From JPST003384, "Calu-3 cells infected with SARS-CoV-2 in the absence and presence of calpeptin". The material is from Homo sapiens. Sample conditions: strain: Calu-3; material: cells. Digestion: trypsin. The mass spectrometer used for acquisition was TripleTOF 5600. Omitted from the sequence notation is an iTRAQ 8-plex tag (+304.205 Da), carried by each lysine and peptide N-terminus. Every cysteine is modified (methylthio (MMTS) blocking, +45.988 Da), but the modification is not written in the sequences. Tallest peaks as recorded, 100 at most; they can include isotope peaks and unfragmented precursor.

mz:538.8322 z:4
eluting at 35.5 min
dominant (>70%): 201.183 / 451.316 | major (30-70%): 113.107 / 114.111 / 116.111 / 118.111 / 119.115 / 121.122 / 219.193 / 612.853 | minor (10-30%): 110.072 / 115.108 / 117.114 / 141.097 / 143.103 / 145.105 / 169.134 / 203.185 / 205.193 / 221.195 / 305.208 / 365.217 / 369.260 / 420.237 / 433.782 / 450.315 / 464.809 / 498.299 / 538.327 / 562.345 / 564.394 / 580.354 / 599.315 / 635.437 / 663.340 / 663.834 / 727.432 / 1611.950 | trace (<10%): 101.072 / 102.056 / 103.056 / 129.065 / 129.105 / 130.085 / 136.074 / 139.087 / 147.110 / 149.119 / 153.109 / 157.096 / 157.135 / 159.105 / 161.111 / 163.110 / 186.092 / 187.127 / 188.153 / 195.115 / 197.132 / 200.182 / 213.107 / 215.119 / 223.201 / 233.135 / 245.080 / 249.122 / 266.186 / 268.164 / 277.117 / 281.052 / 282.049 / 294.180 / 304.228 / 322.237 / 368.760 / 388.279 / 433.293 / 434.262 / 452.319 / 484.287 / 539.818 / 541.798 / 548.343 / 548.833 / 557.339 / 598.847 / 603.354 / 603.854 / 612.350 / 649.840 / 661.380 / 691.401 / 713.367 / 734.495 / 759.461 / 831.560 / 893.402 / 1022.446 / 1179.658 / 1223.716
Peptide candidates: {"KEETQPPVALK": "secure, 99%"}
Modified residues: only the fixed ones
Molecular formula: C76[13C]21H166N23[15N]3O27
Explained intensity: 45%
From protein: SERPINE1 mRNA-binding protein 1 (SERBP1, Q8NC51)
Protein's organism: Homo sapiens
Observed mass: 2151.300 Da
Stretches of unproven order: none
Identified fragments: immonium E 102.056 | reporter 113.107 | reporter 114.111 | reporter 115.108 | reporter 116.111 | reporter 117.114 | reporter 118.111 | reporter 119.115 | reporter 121.122 | internal PVA 268.164 | internal PPV 294.180 | internal PPVA 365.217 | b1^2+ 369.260 | b2^2+ 433.782 | y1 451.316 | y1 iso1 452.319 | y6^2+ 464.809 | b3^2+ 498.299 | b4^2+ 548.833 | y2 564.394 | b5-H2O^2+ 603.854 | b5^2+ 612.853 | y3 635.437 | b6^2+ 661.380 | y4 734.495 | y5 831.560